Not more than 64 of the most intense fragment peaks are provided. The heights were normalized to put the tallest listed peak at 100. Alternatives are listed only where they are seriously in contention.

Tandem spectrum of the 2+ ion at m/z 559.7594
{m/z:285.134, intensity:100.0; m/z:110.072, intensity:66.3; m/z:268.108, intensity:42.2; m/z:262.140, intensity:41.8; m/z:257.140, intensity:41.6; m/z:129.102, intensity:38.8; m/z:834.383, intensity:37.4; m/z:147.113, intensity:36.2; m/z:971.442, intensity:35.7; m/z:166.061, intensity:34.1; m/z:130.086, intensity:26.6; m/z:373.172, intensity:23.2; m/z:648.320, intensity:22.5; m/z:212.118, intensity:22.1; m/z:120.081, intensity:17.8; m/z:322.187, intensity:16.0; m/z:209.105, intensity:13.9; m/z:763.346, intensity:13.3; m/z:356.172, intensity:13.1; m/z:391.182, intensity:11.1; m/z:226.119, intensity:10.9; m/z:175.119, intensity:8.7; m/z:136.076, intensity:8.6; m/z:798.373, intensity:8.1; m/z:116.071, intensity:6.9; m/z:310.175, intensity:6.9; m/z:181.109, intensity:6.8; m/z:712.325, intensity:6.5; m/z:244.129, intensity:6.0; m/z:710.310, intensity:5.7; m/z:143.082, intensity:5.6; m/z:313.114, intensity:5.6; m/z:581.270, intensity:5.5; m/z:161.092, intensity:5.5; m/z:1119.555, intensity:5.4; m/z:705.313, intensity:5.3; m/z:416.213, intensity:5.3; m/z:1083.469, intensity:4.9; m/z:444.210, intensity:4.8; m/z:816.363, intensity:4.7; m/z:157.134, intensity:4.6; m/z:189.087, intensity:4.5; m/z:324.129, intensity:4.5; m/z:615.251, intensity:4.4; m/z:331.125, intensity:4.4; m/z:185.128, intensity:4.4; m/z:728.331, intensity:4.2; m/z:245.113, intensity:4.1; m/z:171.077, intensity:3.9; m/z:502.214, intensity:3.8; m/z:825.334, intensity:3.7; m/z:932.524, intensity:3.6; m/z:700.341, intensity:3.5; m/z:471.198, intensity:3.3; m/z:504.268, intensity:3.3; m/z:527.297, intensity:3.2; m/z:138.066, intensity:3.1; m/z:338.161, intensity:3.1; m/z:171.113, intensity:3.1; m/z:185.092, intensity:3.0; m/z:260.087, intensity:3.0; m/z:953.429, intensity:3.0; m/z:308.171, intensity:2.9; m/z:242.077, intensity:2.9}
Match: FHADSGLEDK [99%]
Modifications: none | Calculated monoisotopic mass: 1117.5040 Da | Precursor error: +0.2 ppm | Matched intensity: 69% | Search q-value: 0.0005 | Precursor neutral mass: 1117.504 Da | Residues whose order the peaks leave open: S5-G6
Peak assignments:
110.072  immonium H
120.081  immonium F
129.102  y1-H2O
130.086  y1-NH3
147.113  y1
171.113  int GL
181.109  int HA-CO
209.105  int HA
242.077  int DSG-H2O
244.129  y2-H2O
245.113  y2-NH3
257.140  a2
260.087  int DSG
262.140  y2
285.134  b2
324.129  int HAD
331.125  int ADSG
338.161  b3-H2O
356.172  b3
373.172  y3-H2O
391.182  y3
471.198  b4
504.268  y4
615.251  b6
648.320  y6
700.341  a7
728.331  b7
763.346  y7
834.383  y8
953.429  y9-H2O
971.442  y9

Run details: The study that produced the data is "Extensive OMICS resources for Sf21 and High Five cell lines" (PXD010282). Species in the dataset: Spodoptera frugiperda and Trichoplusia ni. The sample: strain: Sf21; material: cells; extract: tryptic peptides, high pH reversed-phase prefractionated; method: MaxQuant Andromeda peak list, HCD FTMS. Digest: trypsin. The software merged each recognised isotope cluster into one peak at charge 1.